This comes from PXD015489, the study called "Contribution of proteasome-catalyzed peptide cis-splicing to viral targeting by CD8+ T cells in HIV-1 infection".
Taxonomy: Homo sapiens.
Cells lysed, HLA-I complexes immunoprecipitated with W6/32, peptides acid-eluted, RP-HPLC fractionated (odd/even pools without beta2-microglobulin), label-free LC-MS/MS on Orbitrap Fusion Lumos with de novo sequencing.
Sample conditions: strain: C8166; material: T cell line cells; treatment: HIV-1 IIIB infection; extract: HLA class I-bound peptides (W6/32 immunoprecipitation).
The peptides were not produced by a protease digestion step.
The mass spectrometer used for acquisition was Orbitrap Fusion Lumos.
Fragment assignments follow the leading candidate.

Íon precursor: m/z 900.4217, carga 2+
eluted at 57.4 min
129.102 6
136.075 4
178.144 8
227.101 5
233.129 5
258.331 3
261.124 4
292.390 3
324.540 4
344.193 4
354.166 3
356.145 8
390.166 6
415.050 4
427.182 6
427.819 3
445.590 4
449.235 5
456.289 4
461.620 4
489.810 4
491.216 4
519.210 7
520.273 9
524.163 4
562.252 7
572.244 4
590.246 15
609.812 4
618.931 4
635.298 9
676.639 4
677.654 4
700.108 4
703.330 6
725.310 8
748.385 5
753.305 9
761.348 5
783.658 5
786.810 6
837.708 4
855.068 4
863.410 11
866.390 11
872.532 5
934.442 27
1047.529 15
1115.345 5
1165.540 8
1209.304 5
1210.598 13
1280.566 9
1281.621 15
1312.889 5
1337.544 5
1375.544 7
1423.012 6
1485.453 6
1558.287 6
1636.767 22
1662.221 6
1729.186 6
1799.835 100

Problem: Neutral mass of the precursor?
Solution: (m/z − 1.00728) × 2 = 1798.829 Da.

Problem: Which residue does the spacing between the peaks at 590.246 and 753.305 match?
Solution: The difference is 163.059, which corresponds to tyrosine (Y), residue mass 163.063.

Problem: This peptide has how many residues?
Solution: 17 amino acid residues.

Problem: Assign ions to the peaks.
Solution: 449.235 is y5; 520.273 is y6; 635.298 is y7; 748.385 is y8; 863.410 is y9; 934.442 is y10; 1047.529 is y11; 1210.598 is y12; 1281.621 is y13; 1636.767 is y16; 261.124 is b2; 390.166 is b3; 519.210 is b4; 590.246 is b5; 753.305 is b6; 866.390 is b7; 1165.540 is b10; 1280.566 is b11; 761.348 is y15-H2O 2+; 233.129 is a2; 491.216 is a4; 562.252 is a5; 725.310 is a6; 1799.835 is precursor; 227.101 is int(PE); 344.193 is int(AKSG); 356.145 is int(PEE); 427.182 is int(PEEA); 703.330 is int(PEEAYI); 136.075 is immonium Y

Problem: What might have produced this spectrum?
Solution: YPEEAYIADLDAKSGAS, 0.99

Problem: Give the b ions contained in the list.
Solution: b2, b3, b4, b5, b6, b7, b10 and b11.

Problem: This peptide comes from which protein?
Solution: ATP-citrate synthase (ACLY, P53396), residues 247 to 263.

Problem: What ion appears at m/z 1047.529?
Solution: Identity of m/z 1047.529: y11 - the last 11 residues (IADLDAKSGAS), charge 1+.